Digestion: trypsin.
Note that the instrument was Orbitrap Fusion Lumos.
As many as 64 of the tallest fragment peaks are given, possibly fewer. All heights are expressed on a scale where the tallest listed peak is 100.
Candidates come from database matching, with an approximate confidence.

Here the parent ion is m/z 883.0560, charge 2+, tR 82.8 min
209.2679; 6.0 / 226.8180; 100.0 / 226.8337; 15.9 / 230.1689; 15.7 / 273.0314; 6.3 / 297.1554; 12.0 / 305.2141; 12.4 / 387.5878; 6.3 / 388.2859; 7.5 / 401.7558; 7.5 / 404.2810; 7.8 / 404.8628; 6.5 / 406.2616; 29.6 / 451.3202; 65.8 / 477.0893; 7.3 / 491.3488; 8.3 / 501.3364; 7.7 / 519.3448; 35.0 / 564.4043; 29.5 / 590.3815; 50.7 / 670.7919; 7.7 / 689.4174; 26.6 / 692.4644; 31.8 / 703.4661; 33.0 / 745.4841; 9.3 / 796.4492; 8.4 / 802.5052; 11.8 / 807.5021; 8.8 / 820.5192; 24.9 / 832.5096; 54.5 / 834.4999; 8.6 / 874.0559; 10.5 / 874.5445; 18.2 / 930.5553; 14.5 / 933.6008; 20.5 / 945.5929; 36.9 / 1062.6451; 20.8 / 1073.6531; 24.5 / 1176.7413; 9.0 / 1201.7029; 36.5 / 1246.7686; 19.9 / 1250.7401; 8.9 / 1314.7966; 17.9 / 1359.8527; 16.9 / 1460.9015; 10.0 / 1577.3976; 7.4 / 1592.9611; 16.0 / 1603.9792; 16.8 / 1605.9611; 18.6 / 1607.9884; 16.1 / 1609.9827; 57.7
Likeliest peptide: (tmtpro)-TIALELQQLK(tmtpro)
Match probability: 0.99
PTMs: a TMTpro tag on the N-terminus and a TMTpro tag on K10
Formula: C68[13C]14H143N15[15N]4O22
Mass error: -1.8 ppm
Explained intensity: 58%
Bonds covered: 9 of 9
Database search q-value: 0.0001
Neutral mass: 1764.097 Da
Peaks accounted for:
209.2679; 6.0 n/a / 226.8180; 100.0 n/a / 226.8337; 15.9 n/a / 230.1689; 15.7 n/a / 273.0314; 6.3 n/a / 297.1554; 12.0 n/a / 305.2141; 12.4 tag ion / 387.5878; 6.3 n/a / 388.2859; 7.5 n/a / 401.7558; 7.5 n/a / 404.2810; 7.8 n/a / 404.8628; 6.5 n/a / 406.2616; 29.6 b(1) / 451.3202; 65.8 y(1) / 477.0893; 7.3 n/a / 491.3488; 8.3 a(2) / 501.3364; 7.7 b(2)-H2O / 519.3448; 35.0 b(2) / 564.4043; 29.5 y(2) / 590.3815; 50.7 b(3) / 670.7919; 7.7 n/a / 689.4174; 26.6 n/a / 692.4644; 31.8 y(3) / 703.4661; 33.0 b(4) / 745.4841; 9.3 n/a / 796.4492; 8.4 n/a / 802.5052; 11.8 y(4)-H2O / 807.5021; 8.8 n/a / 820.5192; 24.9 y(4) / 832.5096; 54.5 b(5) / 834.4999; 8.6 n/a / 874.0559; 10.5 p-H2O²⁺ / 874.5445; 18.2 p-NH3²⁺ / 930.5553; 14.5 n/a / 933.6008; 20.5 y(5) / 945.5929; 36.9 b(6) / 1062.6451; 20.8 y(6) / 1073.6531; 24.5 b(7) / 1176.7413; 9.0 n/a / 1201.7029; 36.5 b(8) / 1246.7686; 19.9 y(8) / 1250.7401; 8.9 n/a / 1314.7966; 17.9 b(9) / 1359.8527; 16.9 y(9) / 1460.9015; 10.0 n/a / 1577.3976; 7.4 n/a / 1592.9611; 16.0 n/a / 1603.9792; 16.8 n/a / 1605.9611; 18.6 n/a / 1607.9884; 16.1 n/a / 1609.9827; 57.7 n/a